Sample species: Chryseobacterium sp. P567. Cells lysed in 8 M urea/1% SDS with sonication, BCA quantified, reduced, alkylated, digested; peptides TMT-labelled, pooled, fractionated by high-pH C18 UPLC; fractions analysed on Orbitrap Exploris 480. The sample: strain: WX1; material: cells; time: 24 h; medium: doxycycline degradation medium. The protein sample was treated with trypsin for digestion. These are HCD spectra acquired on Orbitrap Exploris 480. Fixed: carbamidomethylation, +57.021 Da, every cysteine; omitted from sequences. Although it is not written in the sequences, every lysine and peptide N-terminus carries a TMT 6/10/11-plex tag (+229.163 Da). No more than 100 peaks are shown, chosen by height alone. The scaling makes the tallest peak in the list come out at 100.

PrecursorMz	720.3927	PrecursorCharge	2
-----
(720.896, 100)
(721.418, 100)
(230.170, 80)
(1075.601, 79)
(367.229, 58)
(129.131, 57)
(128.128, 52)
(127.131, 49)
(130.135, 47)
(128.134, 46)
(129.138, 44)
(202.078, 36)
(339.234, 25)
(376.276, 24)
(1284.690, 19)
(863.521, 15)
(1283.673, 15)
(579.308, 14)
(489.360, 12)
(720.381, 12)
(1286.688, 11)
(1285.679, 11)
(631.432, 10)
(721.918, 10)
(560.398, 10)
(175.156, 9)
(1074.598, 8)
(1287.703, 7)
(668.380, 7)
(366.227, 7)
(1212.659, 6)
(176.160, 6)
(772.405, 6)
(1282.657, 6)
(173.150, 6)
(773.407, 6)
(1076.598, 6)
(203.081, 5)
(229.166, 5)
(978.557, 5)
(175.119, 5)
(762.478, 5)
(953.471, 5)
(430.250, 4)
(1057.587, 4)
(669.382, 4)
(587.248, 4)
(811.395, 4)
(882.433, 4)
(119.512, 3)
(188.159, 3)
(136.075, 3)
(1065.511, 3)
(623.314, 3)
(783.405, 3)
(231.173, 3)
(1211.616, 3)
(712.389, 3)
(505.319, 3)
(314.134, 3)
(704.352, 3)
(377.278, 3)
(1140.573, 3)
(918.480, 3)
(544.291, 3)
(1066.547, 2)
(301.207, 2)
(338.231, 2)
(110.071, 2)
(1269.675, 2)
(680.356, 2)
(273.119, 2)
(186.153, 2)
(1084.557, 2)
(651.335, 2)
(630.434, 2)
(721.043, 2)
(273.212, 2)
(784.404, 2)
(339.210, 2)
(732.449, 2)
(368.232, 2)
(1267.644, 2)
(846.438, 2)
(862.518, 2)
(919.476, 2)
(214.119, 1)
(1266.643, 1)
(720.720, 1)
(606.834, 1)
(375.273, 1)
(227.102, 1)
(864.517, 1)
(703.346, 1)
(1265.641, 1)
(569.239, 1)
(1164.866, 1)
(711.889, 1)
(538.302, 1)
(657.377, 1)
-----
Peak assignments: 376.276 (y1), 505.319 (y2), 668.380 (y3), 783.405 (y4), 301.207 (b1), 430.250 (b2), 544.291 (b3), 657.377 (b4), 772.405 (b5), 273.212 (a1), 136.075 (imm Y), 230.170 (tag ion), 127.131 (reporter ion), 128.128 (reporter ion), 128.134 (reporter ion), 129.131 (reporter ion), 129.138 (reporter ion), 130.135 (reporter ion), 231.173 (tag ion iso1), 377.278 (y1 iso1), 669.382 (y3 iso1), 773.407 (b5 iso1), 784.404 (y4 iso1)
Top candidate: AENIDYEK (85%) / something else (15%)
Mods: only the fixed ones
Calculated mass: 1438.7710 Da
Explained intensity: 38%
Bond coverage: 7 of 7
Observed mass: 1438.771 Da
Peptide ends: one end was not made by the enzyme
Stretches of unproven order: none